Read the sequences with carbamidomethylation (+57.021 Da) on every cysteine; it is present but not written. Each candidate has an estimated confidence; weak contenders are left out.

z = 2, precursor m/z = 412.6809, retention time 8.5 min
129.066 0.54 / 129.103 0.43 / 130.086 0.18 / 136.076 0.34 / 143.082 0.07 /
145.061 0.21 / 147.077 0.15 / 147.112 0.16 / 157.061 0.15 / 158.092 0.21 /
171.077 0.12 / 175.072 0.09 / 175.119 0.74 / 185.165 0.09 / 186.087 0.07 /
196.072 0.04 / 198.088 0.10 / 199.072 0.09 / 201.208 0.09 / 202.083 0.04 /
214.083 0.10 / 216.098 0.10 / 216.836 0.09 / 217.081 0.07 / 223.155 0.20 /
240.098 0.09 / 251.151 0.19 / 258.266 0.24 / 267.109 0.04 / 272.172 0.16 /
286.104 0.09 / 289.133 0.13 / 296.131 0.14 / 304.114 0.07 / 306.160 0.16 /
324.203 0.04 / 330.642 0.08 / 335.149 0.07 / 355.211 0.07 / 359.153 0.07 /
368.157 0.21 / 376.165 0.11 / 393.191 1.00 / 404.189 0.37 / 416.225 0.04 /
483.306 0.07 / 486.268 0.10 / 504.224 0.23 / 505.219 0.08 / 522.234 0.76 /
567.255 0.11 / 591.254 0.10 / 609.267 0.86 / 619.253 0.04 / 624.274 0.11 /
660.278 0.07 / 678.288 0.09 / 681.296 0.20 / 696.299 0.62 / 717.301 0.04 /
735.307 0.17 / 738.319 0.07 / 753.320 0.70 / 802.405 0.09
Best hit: AGSSESMR
Confidence: confident
Modifications: none
Elemental formula: C30H53N11O14S
Calculated monoisotopic mass: 823.3494 Da
Mass error: -2.6 ppm
Explained intensity: 64%
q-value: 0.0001
Precursor neutral mass: 823.347 Da
What each peak is:
129.066 b2+
145.061 int. GS
147.077 int. SS-CO
157.061 int. SS-H2O
158.092 y1-NH3+
175.072 int. SS
175.119 y1+
198.088 b3-H2O+
199.072 int. SE-H2O
216.098 b3+
217.081 int. SE
286.104 int. SSE-H2O
289.133 y2-NH3+
296.131 y5-H2O++
304.114 int. SSE
306.160 y2+
368.157 y7-H2O++
376.165 y3-NH3+
393.191 y3+
504.224 y4-H2O+
522.234 y4+
591.254 y5-H2O+
609.267 y5+
678.288 y6-H2O+
696.299 y6+
735.307 y7-H2O+
753.320 y7+

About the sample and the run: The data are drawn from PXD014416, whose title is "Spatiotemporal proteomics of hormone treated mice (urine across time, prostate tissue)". Derived from Mus musculus. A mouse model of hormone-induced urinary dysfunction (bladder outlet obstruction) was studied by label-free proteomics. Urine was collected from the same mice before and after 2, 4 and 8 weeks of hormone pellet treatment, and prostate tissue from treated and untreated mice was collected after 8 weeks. Sample details: material: prostate; treatment: untreated; time: 8 weeks. Digest: trypsin. How were the spectra acquired? On Q Exactive, using HCD.